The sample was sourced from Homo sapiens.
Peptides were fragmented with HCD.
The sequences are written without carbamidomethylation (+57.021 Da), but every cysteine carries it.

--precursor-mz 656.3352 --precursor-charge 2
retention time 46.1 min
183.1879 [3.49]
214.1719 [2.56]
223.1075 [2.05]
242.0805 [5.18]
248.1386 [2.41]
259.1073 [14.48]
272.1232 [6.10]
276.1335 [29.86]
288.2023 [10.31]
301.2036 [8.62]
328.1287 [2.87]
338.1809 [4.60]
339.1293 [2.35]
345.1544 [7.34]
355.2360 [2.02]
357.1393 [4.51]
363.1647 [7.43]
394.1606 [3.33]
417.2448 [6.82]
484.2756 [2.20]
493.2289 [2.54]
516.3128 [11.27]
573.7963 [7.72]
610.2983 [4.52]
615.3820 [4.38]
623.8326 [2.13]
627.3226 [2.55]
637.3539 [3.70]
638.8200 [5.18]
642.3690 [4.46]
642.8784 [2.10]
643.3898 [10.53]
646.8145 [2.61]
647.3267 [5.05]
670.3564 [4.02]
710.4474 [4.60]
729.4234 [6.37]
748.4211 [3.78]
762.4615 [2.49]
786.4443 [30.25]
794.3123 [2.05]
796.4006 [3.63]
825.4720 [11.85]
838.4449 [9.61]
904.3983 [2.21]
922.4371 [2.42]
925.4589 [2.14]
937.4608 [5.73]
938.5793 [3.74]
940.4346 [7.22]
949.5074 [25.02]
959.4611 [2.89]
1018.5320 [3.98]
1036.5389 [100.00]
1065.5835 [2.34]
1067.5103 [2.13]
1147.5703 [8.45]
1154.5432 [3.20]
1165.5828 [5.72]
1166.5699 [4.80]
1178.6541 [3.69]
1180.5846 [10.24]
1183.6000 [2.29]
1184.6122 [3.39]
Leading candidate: FQSYGNVVELR (99%)
PTMs: none; Monoisotopic mass: 1310.6619 Da; Intensity explained: 59%; Protein: Ras GTPase-activating protein-binding protein 1 (G3BP1, Q13283); Position in protein: 360-370; Organism: Homo sapiens; Order not shown by the fragments: F1-Q2, L10-R11
Fragment annotation: 1036.5389 = y9+; 786.4443 = y7+; 276.1335 = b2+; 949.5074 = y8+; 259.1073 = b2-NH3+; 516.3128 = y4+; 288.2023 = y2+; 1147.5703 = y10-NH3+; 573.7963 = y10-H2O++; 363.1647 = b3+; 345.1544 = b3-H2O+; 417.2448 = y3+; 729.4234 = y6+; 647.3267 = parent-H2O++; 615.3820 = y5+; 1018.5320 = y9-H2O+; 248.1386 = a2+